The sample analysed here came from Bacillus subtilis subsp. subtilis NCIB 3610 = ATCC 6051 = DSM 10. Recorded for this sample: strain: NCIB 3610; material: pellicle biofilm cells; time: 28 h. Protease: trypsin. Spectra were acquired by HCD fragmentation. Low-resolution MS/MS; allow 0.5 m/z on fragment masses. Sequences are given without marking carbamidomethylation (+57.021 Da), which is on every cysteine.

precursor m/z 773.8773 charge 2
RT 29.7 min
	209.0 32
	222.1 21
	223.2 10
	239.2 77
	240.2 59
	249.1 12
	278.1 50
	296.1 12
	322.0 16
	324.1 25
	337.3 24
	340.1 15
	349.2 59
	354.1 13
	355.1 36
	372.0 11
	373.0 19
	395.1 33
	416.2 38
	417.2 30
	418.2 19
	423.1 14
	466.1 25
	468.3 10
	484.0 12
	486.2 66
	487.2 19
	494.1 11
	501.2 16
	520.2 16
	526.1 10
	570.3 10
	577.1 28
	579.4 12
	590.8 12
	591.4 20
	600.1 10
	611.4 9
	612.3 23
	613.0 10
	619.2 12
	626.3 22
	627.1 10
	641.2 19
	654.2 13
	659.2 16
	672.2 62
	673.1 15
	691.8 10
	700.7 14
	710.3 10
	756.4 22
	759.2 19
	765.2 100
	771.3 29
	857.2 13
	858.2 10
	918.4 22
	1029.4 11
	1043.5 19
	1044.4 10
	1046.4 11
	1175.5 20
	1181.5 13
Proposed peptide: QKDEQFVWHAMK (firm, 99%)
Monoisotopic mass: 1545.7398 Da; Intensity explained: 43%; Backbone bonds with an ion: 8 of 11; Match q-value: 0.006; Taxon: Bacillus subtilis; Neutral mass: 1545.740 Da; Order taken from the database: Q1-D3, M11-K12
Ion assignments: y2 278.1, y3 349.2, b3-H2O 354.1, b3-NH3 355.1, b3 372.0, b4-NH3 484.0, y4 486.2, y4 iso1 487.2, b4 501.2, y5-H2O 654.2, y5 672.2, y5 iso1 673.1, b6-NH3 759.2, parent-H2O(2+) 765.2, y6 771.3, y7 918.4, y8-NH3 1029.4, b8-H2O 1043.5, y8 1046.4, y9 1175.5, b9-NH3 1181.5